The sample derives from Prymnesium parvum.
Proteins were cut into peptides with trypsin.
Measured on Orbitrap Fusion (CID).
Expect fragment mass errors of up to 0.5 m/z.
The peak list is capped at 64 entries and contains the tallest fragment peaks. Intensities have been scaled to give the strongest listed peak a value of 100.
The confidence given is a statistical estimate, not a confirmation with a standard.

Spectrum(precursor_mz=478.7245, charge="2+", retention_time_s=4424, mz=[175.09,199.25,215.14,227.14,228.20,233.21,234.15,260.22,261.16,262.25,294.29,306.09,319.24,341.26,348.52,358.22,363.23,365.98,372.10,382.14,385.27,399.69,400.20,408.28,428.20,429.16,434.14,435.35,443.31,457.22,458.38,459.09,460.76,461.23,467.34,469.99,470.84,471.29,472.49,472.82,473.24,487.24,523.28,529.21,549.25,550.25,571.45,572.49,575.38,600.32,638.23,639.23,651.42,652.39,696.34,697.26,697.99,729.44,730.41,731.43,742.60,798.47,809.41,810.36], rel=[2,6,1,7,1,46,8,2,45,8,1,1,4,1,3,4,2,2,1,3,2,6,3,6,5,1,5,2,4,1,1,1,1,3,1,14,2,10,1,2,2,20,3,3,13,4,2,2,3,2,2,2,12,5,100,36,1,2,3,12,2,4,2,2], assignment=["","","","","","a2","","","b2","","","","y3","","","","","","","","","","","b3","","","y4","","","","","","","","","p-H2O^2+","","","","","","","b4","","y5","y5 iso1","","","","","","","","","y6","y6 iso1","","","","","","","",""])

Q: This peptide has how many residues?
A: It contains 8 residues.

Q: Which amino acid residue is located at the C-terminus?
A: Arginine, i.e. R.

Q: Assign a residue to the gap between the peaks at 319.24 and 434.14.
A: The spacing of 114.90 matches aspartate (D), whose residue mass is 115.03.

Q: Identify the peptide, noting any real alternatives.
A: FLFDDGSR
Match probability: 99%
Other contenders: -

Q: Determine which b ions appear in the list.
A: b2, b3 and b4.